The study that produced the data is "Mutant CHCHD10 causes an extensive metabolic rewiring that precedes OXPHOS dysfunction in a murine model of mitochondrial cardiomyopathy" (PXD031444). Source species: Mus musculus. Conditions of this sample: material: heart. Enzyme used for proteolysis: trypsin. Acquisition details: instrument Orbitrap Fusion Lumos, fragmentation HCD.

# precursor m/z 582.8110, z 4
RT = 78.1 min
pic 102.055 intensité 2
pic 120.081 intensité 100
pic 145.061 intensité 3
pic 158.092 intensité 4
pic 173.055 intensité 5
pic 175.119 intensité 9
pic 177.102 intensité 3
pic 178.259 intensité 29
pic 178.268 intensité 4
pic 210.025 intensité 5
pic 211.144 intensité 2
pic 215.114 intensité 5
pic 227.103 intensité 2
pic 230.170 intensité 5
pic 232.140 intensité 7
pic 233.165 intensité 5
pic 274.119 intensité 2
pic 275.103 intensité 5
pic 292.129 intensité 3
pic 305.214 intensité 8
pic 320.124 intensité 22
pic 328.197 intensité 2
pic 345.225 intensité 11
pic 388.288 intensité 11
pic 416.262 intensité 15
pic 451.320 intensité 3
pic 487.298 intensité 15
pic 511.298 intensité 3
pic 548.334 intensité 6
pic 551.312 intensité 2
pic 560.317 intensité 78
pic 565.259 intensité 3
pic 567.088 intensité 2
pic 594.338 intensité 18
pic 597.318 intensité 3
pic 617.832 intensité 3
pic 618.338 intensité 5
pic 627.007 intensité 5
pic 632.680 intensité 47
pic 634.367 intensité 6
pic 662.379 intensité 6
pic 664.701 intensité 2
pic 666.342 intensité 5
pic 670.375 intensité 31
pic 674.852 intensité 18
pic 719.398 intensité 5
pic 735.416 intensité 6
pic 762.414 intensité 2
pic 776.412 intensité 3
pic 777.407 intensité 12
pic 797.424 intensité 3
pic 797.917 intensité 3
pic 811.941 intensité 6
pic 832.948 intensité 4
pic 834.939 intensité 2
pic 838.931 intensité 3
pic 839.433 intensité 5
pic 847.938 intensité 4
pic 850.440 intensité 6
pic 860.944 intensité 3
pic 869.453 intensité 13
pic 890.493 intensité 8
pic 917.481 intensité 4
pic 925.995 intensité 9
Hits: {"DGFIDK[+304.2071]NDLRDTFAALGR": "confident"}
Calculated monoisotopic mass: 2327.2194 Da | Explained intensity: 74% | Backbone bonds with an ion: 15 of 17 | From protein: Myosin regulatory light chain 2, ventricular/cardiac muscle isoform (Myl2, P51667) | Stretches of unproven order: D1-G2, L9-R10
Fragment assignments:
pic 102.055 intensité 2 <n/a>
pic 120.081 intensité 100 <immonium F>
pic 145.061 intensité 3 <a2>
pic 158.092 intensité 4 <y1-NH3>
pic 173.055 intensité 5 <b2>
pic 175.119 intensité 9 <y1>
pic 177.102 intensité 3 <n/a>
pic 178.259 intensité 29 <n/a>
pic 178.268 intensité 4 <n/a>
pic 210.025 intensité 5 <n/a>
pic 211.144 intensité 2 <n/a>
pic 215.114 intensité 5 <y2-NH3>
pic 227.103 intensité 2 <n/a>
pic 230.170 intensité 5 <n/a>
pic 232.140 intensité 7 <y2>
pic 233.165 intensité 5 <n/a>
pic 274.119 intensité 2 <n/a>
pic 275.103 intensité 5 <n/a>
pic 292.129 intensité 3 <a3>
pic 305.214 intensité 8 <tag ion>
pic 320.124 intensité 22 <b3>
pic 328.197 intensité 2 <y3-NH3>
pic 345.225 intensité 11 <y3>
pic 388.288 intensité 11 <n/a>
pic 416.262 intensité 15 <y4>
pic 451.320 intensité 3 <n/a>
pic 487.298 intensité 15 <y5>
pic 511.298 intensité 3 <n/a>
pic 548.334 intensité 6 <internal-DK[+304.2071]>
pic 551.312 intensité 2 <y10-H2O++>
pic 560.317 intensité 78 <y10++>
pic 565.259 intensité 3 <n/a>
pic 567.088 intensité 2 <n/a>
pic 594.338 intensité 18 <y13+++>
pic 597.318 intensité 3 <n/a>
pic 617.832 intensité 3 <y11++>
pic 618.338 intensité 5 <n/a>
pic 627.007 intensité 5 <n/a>
pic 632.680 intensité 47 <y14+++>
pic 634.367 intensité 6 <y6>
pic 662.379 intensité 6 <internal-DK[+304.2071]N>
pic 664.701 intensité 2 <n/a>
pic 666.342 intensité 5 <y12-NH3++>
pic 670.375 intensité 31 <y15+++>
pic 674.852 intensité 18 <y12++>
pic 719.398 intensité 5 <y16+++>
pic 735.416 intensité 6 <y7>
pic 762.414 intensité 2 <n/a>
pic 776.412 intensité 3 <n/a>
pic 777.407 intensité 12 <internal-DK[+304.2071]ND>
pic 797.424 intensité 3 <n/a>
pic 797.917 intensité 3 <n/a>
pic 811.941 intensité 6 <n/a>
pic 832.948 intensité 4 <n/a>
pic 834.939 intensité 2 <n/a>
pic 838.931 intensité 3 <b12-H2O++>
pic 839.433 intensité 5 <b12-H2O++ M+1>
pic 847.938 intensité 4 <b12++>
pic 850.440 intensité 6 <y8>
pic 860.944 intensité 3 <n/a>
pic 869.453 intensité 13 <n/a>
pic 890.493 intensité 8 <n/a>
pic 917.481 intensité 4 <n/a>
pic 925.995 intensité 9 <n/a>